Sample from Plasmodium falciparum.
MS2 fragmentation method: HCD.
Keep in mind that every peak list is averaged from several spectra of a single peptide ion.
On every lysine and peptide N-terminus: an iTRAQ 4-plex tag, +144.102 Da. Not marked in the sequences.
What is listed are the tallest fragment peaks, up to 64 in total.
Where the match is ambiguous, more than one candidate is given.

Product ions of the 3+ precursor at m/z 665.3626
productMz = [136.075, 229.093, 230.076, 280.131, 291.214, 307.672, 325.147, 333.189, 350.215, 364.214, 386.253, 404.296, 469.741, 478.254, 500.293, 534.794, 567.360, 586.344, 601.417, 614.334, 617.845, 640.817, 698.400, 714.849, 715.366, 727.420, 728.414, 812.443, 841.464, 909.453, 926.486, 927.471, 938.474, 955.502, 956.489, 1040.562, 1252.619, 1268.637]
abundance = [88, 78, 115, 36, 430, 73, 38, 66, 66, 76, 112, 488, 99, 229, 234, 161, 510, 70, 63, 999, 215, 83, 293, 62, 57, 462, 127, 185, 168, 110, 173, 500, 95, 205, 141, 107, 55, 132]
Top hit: VAANNINNLNNMYLK (very strong, 99%)
Formula: C81[13C]6H144N24[15N]2O25S | Theoretical neutral mass: 1993.0659 Da | Explained intensity: 67% | Stretches of unproven order: V1-A3
Labelled peaks: 291.214 y1, 404.296 y2, 567.360 y3, 698.400 y4, 812.443 y5, 926.486 y6, 386.253 b3, 500.293 b4, 614.334 b5, 727.420 b6, 841.464 b7, 955.502 b8, 909.453 y6-NH3, 938.474 b8-NH3, 586.344 a5, 229.093 internal NN, 136.075 imm Y, 728.414 b6 M+1